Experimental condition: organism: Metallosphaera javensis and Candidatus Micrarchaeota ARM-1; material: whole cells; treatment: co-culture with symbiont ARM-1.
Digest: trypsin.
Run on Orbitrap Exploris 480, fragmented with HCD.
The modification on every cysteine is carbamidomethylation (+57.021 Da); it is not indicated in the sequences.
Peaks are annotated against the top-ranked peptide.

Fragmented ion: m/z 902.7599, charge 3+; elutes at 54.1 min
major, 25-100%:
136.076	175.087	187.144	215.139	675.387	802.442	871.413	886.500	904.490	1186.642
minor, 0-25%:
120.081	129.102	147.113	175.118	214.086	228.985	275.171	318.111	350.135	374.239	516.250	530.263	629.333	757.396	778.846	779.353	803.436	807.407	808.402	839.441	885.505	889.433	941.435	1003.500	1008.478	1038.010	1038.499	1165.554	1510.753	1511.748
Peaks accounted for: y1 +K at 147.113; y8 at 871.413; y9 +H at 1008.478; y15++ at 778.846; b2 +TL at 215.139; b7 at 808.402; y1-H2O at 129.102; y8-CH4SO at 807.407; y18-NH3++ at 941.435; a2 at 187.144; int(GEM) at 318.111; int(YGE) at 350.135; imm(Y) at 136.076; y15++ M+1 at 779.353
Top hit: TLYGEMIQTLYGGDGVHPM[Oxidation]QSAHGK [90%]
Modifications: oxidation on M19; Molecular formula: C117H180N32O38S2; Monoisotopic mass: 2705.2578 Da; Precursor mass error: +0.0 ppm; Cleavages seen: 6 of 24; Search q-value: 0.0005; Neutral mass: 2705.258 Da; Residues the ladder does not order: T1-L2, Y3-I7, Q8-L10, Y11-V16, P18-G24